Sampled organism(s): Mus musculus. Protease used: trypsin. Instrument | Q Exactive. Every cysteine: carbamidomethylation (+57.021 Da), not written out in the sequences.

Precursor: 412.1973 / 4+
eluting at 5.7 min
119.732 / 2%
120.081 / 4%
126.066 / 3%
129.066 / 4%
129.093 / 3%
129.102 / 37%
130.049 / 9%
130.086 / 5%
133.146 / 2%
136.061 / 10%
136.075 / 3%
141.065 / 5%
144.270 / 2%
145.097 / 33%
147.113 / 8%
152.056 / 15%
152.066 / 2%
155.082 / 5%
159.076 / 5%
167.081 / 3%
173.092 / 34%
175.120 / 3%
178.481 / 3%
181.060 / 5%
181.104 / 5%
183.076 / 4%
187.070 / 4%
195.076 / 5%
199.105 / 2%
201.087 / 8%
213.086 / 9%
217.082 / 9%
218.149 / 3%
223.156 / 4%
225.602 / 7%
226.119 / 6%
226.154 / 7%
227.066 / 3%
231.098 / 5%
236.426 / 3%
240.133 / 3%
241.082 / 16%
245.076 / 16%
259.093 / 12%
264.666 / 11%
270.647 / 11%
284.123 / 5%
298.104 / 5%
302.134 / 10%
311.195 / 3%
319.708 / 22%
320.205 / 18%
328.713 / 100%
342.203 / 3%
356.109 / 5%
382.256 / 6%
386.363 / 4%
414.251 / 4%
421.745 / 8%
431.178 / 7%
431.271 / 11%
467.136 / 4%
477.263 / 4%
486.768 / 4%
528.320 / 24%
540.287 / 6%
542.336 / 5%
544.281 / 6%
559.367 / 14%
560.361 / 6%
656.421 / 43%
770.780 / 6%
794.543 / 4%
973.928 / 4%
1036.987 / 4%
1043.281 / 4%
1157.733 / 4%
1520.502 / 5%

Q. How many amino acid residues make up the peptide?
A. 14 amino acid residues.

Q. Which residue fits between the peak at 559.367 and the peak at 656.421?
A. For a gap of 97.054, the match is proline (P), with residue mass 97.053.

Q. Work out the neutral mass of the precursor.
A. 1644.760 Da, the result of (m/z minus 1.00728) times 4.

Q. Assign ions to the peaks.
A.
129.102 → y1-H2O
130.086 → y1-NH3
145.097 → a2
147.113 → y1
155.082 → b2-H2O
159.076 → internal AD-CO
173.092 → b2
183.076 → internal AE-H2O
187.070 → internal AD
201.087 → internal AE
213.086 → internal DP
217.082 → internal ED-CO
226.154 → internal PK
227.066 → internal ED-H2O
231.098 → internal EE-CO
241.082 → internal EE-H2O
245.076 → internal ED
259.093 → internal EE
284.123 → b3-H2O
302.134 → b3
328.713 → y5++
382.256 → internal PKR
421.745 → y7++
431.178 → b4
431.271 → y3
477.263 → y8-H2O++
542.336 → y4-NH3
559.367 → y4
656.421 → y5

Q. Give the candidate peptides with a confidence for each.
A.
1) TAEEEDEADPKRQK | very high

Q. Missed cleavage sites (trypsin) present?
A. 2: after K11 and R12.

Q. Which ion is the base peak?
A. m/z 328.713, ion y5++, the last 5 residues (PKRQK), charge 2+.

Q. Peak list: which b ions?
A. b2, b3 and b4.

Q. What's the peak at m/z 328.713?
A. mz=328.713; ion=y5++; description=the last 5 residues (PKRQK), charge 2+